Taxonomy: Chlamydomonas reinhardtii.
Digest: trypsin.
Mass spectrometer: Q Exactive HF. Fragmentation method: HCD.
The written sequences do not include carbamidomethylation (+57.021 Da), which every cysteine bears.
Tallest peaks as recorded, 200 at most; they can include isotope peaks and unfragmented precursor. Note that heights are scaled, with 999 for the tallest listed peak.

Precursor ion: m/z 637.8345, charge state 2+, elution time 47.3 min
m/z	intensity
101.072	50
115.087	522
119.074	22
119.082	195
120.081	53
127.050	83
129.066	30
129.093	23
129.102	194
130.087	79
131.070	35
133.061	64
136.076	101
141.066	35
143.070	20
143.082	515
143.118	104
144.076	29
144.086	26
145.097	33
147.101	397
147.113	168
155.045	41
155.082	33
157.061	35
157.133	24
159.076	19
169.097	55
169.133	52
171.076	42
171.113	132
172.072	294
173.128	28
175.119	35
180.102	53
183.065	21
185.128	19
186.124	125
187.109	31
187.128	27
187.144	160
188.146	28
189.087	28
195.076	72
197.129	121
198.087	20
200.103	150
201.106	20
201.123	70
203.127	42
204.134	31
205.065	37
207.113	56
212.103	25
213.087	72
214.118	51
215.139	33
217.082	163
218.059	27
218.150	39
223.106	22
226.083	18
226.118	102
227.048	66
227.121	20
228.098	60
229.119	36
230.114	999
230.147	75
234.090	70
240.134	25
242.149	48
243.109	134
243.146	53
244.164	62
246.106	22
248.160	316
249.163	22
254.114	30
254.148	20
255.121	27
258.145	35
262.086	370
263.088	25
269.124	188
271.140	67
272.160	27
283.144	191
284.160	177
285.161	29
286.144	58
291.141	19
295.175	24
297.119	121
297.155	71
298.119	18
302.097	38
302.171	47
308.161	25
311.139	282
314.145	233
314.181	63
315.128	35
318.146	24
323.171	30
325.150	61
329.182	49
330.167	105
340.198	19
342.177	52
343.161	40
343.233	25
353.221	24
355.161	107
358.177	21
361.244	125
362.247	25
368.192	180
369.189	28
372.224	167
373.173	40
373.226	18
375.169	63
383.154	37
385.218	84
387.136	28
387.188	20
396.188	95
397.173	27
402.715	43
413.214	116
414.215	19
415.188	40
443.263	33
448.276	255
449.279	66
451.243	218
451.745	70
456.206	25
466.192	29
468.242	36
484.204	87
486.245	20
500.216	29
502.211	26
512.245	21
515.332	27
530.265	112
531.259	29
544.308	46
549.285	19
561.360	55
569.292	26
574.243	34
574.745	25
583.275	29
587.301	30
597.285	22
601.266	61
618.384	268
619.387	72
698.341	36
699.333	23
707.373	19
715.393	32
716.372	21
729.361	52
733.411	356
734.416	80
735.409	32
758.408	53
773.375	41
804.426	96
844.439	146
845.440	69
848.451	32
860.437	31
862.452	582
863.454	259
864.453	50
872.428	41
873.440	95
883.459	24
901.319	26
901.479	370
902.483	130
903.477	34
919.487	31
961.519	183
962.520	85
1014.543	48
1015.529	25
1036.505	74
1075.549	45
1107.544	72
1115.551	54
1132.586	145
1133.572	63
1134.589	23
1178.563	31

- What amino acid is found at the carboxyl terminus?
  Lysine, i.e. K.

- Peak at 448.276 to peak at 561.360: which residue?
  Observed 113.084, residue mass 113.084, matched to leucine or isoleucine (L/I).

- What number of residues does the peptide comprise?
  The peptide is 13 residues long.

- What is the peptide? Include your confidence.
  AAGNVEDGLSITK (prob. 99%)

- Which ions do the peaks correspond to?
  147.11 is y1, 248.16 is y2, 361.24 is y3, 448.28 is y4, 561.36 is y5, 618.38 is y6, 733.41 is y7, 862.45 is y8, 961.52 is y9, 1132.59 is y11, 143.08 is b2, 200.10 is b3, 314.15 is b4, 413.21 is b5, 129.10 is y1-H2O, 130.09 is y1-NH3, 230.15 is y2-H2O, 343.23 is y3-H2O, 715.39 is y7-H2O, 844.44 is y8-H2O, 1115.55 is y11-NH3, 297.12 is b4-NH3, 396.19 is b5-NH3, 115.09 is a2, 385.22 is a5, 240.13 is int GLS-H2O, 243.11 is int AGN, 258.15 is int GLS, 271.14 is int GNV, 284.16 is int SIT-H2O, 302.10 is int EDG, 302.17 is int SIT, 325.15 is int NVE-H2O, 342.18 is int AGNV, 343.16 is int NVE, 373.17 is int DGLS, 144.09 is b2 isotope, 201.11 is b3 isotope, 249.16 is y2 isotope, 285.16 is int SIT-H2O isotope, 362.25 is y3 isotope, 414.22 is b5 isotope, 449.28 is y4 isotope, 619.39 is y6 isotope, 734.42 is y7 isotope, 845.44 is y8-H2O isotope, 863.45 is y8 isotope, 864.45 is y8 2nd isotope, 962.52 is y9 isotope

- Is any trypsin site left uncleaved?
  There are none.

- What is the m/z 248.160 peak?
  m/z 248.160 is labelled y2, which refers to the last 2 residues (TK), charge 1+.

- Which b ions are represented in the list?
  b2, b3, b4 and b5.